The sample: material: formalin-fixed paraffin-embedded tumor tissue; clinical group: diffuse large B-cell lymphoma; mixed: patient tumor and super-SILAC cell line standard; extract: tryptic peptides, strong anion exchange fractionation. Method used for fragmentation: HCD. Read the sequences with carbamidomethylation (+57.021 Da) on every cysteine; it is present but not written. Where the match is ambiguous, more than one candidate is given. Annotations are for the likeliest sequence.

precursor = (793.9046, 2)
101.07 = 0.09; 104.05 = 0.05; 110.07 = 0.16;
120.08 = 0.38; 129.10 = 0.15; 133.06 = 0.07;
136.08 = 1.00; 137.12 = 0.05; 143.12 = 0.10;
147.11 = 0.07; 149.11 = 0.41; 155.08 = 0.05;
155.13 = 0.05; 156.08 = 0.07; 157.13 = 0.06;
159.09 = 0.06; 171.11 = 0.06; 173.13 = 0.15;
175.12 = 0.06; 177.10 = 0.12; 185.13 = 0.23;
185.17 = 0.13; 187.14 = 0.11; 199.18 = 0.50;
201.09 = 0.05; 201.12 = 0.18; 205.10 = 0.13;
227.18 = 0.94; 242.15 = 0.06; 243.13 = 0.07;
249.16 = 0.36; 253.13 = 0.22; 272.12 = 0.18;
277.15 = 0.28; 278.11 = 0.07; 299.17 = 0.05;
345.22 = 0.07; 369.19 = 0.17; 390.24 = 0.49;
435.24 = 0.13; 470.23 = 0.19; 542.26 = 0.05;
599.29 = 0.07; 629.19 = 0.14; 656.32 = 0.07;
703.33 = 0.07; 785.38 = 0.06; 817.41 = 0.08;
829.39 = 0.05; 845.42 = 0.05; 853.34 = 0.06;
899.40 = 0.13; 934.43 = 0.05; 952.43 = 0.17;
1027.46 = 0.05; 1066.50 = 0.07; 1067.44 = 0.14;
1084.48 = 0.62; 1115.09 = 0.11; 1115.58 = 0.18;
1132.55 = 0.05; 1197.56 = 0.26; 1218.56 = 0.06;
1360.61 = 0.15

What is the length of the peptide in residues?
A total of 13 residues.

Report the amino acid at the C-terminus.
N, asparagine.

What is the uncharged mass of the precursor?
Evaluating 2 × (m/z − 1.00728) gives 1585.795 Da.

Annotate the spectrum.
101.07,imm. Q
110.07,imm. H
133.06,y1
136.08,imm. Y
143.12,internal IG-CO
159.09,imm. W
171.11,internal IG
199.18,a2
227.18,b2
249.16,internal LY-CO
277.15,internal LY
299.17,internal IGQ
369.19,y3
390.24,b3
470.23,y4
599.29,y10^2
656.32,y5
899.40,y7
1027.46,y8
1067.44,y9-NH3
1084.48,y9
1197.56,y10

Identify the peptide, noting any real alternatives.
LLYIGQNEWTHVN - 99%

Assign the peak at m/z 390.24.
What appears at m/z 390.24 is b3, namely the first 3 residues (LLY), charge 1+.